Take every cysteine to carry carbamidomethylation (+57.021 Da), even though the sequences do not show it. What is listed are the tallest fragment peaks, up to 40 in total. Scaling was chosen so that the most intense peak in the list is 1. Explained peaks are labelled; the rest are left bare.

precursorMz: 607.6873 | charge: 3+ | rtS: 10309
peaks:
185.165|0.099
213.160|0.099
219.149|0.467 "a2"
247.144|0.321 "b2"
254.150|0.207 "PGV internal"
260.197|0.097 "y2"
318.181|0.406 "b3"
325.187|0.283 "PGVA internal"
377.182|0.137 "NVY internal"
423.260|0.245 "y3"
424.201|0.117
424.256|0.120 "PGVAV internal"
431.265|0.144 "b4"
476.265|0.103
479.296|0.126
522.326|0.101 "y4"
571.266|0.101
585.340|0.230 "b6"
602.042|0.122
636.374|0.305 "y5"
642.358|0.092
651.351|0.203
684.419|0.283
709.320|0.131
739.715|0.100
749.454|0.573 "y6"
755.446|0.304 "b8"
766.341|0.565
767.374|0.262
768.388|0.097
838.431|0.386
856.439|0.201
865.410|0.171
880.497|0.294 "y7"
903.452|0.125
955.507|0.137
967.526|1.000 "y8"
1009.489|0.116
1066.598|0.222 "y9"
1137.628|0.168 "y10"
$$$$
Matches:
1) FVALPGVAVSMLNVYLK: confident
Mods: none
Molecular formula: C87H141N19O21S
Bond coverage: 13 of 16
Organism: Homo sapiens
Neutral mass: 1820.040 Da

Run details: The sample derives from Homo sapiens. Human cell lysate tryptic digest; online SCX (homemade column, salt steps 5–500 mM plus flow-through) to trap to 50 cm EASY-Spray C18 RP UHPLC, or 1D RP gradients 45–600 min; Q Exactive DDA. The sample: run type: fraction series; material: cell lysate tryptic digest; method: 2D SCX-RP UHPLC-MS/MS, long gradients; fraction: SCX 50 mM salt step. Fragmentation method: HCD.